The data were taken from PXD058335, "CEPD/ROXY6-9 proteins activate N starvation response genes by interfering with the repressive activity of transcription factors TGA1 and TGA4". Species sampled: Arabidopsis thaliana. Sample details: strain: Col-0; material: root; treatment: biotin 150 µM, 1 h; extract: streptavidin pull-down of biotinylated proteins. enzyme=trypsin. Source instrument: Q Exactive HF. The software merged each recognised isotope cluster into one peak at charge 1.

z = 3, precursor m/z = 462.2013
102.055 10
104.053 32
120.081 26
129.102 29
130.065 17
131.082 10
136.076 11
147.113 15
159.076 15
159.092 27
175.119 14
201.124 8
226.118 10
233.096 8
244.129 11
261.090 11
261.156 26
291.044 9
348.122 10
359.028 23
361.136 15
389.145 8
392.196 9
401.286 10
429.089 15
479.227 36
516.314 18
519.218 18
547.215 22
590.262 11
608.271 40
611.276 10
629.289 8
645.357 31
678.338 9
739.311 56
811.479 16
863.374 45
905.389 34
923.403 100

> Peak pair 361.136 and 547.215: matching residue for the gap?
Between the peaks lies a gap of 186.079, matching tryptophan (W), for which the residue mass is 186.079.

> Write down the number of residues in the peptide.
12 amino acid residues.

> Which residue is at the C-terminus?
That is lysine (K).

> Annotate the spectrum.
102.055 is immonium E, 104.053 is immonium M, 129.102 is y1-H2O, 131.082 is y2²⁺, 147.113 is y1, 159.076 is b2, 159.092 is immonium W, 244.129 is y2-NH3, 261.156 is y2, 348.122 is int. MES, 361.136 is b4, 389.145 is int. SDW, 392.196 is y3, 479.227 is y4, 519.218 is a5, 547.215 is b5, 590.262 is y5-H2O, 608.271 is y5, 739.311 is y6

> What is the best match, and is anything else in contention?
{"ASSDWVMESMNK": "99%"}